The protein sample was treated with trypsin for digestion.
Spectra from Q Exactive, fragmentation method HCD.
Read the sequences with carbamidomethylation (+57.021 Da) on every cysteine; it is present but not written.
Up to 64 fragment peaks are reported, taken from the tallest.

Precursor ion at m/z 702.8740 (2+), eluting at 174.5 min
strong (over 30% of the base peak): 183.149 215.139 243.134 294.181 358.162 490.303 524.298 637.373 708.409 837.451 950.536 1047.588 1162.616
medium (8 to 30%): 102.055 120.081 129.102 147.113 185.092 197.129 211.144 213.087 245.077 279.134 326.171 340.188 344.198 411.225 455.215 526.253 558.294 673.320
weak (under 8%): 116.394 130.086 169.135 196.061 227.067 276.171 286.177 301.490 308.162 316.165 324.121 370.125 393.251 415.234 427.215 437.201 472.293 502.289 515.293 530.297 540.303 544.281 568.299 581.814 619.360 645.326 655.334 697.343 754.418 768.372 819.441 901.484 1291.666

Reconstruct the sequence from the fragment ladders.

Taking the precursor at m/z 702.8740 with its charge of 2+, we get a neutral mass of 1403.733 Da.

y series, C-terminal end first, starting from the mass of water plus a proton (19.018):
y1 147.113: +128.095 = K
y2 294.181: +147.068 = F
y3 393.251: +99.070 = V
y4 490.303: +97.052 = P
y5 637.373: +147.070 = F
y6 708.409: +71.036 = A
y7 837.451: +129.042 = E
y8 950.536: +113.085 = L/I
y9 1047.588: +97.052 = P
y10 1162.616: +115.028 = D
y11 1291.666: +129.050 = E
Remaining mass between the last y ion and MH+: 113.07 = L/I

b ladder (N-terminus first), start = proton (1.007):
b2 243.134: +242.127 = a mass that would fit E + L/I, or K + N
b3 358.162: +115.028 = D
b4 455.215: +97.053 = P
b5 568.299: +113.084 = L/I
b6 697.343: +129.044 = E
b7 768.372: +71.029 = A

LEDPLEAFPVFK is the matched peptide, and its calculated mass is 1403.734 Da. The masses do not tell L from I, so that choice is not read from the ladders.

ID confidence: 0.99
Interpreted peaks: 147.113 -> y1; 294.181 -> y2; 393.251 -> y3; 490.303 -> y4; 637.373 -> y5; 708.409 -> y6; 837.451 -> y7; 950.536 -> y8; 1047.588 -> y9; 524.298 -> y9++; 1162.616 -> y10; 581.814 -> y10++; 1291.666 -> y11; 243.134 -> b2; 358.162 -> b3; 455.215 -> b4; 568.299 -> b5; 697.343 -> b6; 768.372 -> b7; 129.102 -> y1-H2O; 130.086 -> y1-NH3; 276.171 -> y2-H2O; 472.293 -> y4-H2O; 819.441 -> y7-H2O; 515.293 -> y9-H2O++; 437.201 -> b4-H2O; 215.139 -> a2; 540.303 -> a5; 169.135 -> internal-PV-CO; 183.149 -> internal-PL-CO; 185.092 -> internal-DP-CO; 197.129 -> internal-PV; 211.144 -> internal-PL; 213.087 -> internal-DP; 227.067 -> internal-ED-H2O; 245.077 -> internal-ED; 316.165 -> internal-AFP; 326.171 -> internal-DPL; 340.188 -> internal-PLE; 344.198 -> internal-FPV; 411.225 -> internal-PLEA; 415.234 -> internal-AFPV; 558.294 -> internal-PLEAF; 102.055 -> immonium E; 120.081 -> immonium F